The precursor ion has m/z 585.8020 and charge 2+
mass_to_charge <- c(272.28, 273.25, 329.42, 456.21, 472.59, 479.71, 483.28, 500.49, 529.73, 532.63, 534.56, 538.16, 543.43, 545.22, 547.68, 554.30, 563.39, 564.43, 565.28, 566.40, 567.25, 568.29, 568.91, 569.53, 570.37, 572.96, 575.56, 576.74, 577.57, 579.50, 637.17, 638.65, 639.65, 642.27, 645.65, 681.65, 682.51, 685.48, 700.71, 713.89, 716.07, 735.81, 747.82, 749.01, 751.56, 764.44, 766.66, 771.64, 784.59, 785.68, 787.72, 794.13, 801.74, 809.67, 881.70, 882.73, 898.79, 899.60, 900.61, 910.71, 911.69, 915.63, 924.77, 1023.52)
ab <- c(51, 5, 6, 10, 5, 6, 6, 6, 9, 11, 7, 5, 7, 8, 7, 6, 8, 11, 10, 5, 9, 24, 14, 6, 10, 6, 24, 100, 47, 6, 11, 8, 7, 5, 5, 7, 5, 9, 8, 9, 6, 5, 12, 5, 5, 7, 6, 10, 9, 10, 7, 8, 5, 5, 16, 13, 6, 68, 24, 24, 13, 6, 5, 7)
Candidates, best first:
1) IFTQFFDPR (99%)
Modified residues: none; Molecular formula: C57H79N13O14; Precursor mass error: +2.1 ppm; Cleavages seen: 4 of 8; Protein's organism: Selaginella moellendorffii; Order not shown by the fragments: I1-F2, Q4-F6, P8-R9
Fragment matches: precursor-H2O²⁺ 576.74; b(7) 899.60; y(2) 272.28; y(7) 910.71; b(7) isotope 900.61; y(7) isotope 911.69; b(6) 784.59; y(6) 809.67

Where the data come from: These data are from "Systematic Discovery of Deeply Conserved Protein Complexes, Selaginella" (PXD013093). The sample derives from Selaginella moellendorffii. Conditions of this sample: run type: fraction series; material: green tissue; extract: native protein extract, size exclusion chromatography; fraction: SEC fraction 05. Enzymatic digestion was performed using trypsin. The instrument in this experiment was Orbitrap Fusion Lumos. Low-resolution MS/MS; allow 0.5 m/z on fragment masses.